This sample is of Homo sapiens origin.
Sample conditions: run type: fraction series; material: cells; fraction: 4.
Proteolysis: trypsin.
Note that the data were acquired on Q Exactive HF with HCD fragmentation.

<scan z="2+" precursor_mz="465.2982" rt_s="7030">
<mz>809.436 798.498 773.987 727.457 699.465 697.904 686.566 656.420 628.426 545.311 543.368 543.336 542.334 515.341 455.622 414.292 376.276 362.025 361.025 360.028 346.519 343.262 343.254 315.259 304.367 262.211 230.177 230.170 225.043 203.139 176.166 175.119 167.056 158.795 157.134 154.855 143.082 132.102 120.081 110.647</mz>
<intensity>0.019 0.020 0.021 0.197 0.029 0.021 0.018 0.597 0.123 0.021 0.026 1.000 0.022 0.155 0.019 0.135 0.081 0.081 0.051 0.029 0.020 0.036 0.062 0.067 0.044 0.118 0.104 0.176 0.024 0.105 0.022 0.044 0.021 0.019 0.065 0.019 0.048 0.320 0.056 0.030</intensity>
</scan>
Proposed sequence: [+229.1629]-LAELAAL
Certainty: probable
Molecular formula: C40[13C]4H77N8[15N]O12; Monoisotopic mass: 928.5796 Da; Intensity explained: 75%; Bond coverage: 6 of 6; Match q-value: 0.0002; Observed mass: 928.582 Da
Assigned peaks:
132.102 y1
203.139 y2
343.254 b1
414.292 b2
543.336 b3
656.420 b4
727.457 b5
798.498 b6
315.259 a1
515.341 a3
628.426 a4
699.465 a5
143.082 internal AA
230.170 intact tag